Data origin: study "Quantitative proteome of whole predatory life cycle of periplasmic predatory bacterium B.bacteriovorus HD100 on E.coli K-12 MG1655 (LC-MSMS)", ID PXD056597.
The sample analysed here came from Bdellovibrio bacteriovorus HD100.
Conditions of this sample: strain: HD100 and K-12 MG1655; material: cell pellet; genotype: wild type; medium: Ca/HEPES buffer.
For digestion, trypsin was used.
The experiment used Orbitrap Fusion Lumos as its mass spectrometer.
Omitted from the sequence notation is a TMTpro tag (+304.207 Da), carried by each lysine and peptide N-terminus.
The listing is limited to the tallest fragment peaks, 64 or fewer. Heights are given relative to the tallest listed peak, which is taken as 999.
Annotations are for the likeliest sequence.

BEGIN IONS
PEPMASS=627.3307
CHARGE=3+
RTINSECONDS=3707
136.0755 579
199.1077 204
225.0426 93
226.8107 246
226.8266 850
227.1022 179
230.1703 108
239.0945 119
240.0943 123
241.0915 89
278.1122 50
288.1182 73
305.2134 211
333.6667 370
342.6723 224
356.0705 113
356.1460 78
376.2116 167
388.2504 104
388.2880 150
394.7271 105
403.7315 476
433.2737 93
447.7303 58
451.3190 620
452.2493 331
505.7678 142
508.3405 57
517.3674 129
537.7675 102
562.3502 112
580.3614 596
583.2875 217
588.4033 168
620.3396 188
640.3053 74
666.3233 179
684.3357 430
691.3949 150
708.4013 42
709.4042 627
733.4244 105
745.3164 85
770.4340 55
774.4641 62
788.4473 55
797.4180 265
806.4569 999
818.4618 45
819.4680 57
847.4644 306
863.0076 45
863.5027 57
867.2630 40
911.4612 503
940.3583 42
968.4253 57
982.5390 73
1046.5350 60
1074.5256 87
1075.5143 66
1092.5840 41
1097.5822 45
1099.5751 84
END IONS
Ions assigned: y1 +K at 451.3190, y2 +E at 580.3614, y3 +E at 709.4042, y4 +P at 806.4569, y4^2 at 403.7315, b1 +M(+15.99) at 452.2493, b2 +M at 583.2875, b3 +T at 684.3357, b4 +L at 797.4180, b5 +N at 911.4612, b6 +Y at 1074.5256, y2-18 at 562.3502, y3-18 at 691.3949, y4-18 at 788.4473, y4-18^2 at 394.7271, b3-64 at 620.3396, b3-18 at 666.3233, b4-64 at 733.4244, b5-64 at 847.4644, a6 at 1046.5350, internal-PE-28 at 199.1077, internal-PE at 227.1022, internal-NY at 278.1122, internal-PEE at 356.1460, Y immonium at 136.0755, whole tag at 305.2134
Candidate: M(+15.99)MTLNYPEEK [0.98]
Mods: oxidation on M1 | Formula: C70[13C]14H136N14[15N]4O25S2 | Error: -0.7 ppm | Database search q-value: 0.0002 | From protein: NADH-quinone oxidoreductase subunit I (nuoI, Q6MIR9) | Residues: 39-48 | Taxon: Bdellovibrio bacteriovorus | Neutral mass: 1878.970 Da | Residues whose order the peaks leave open: none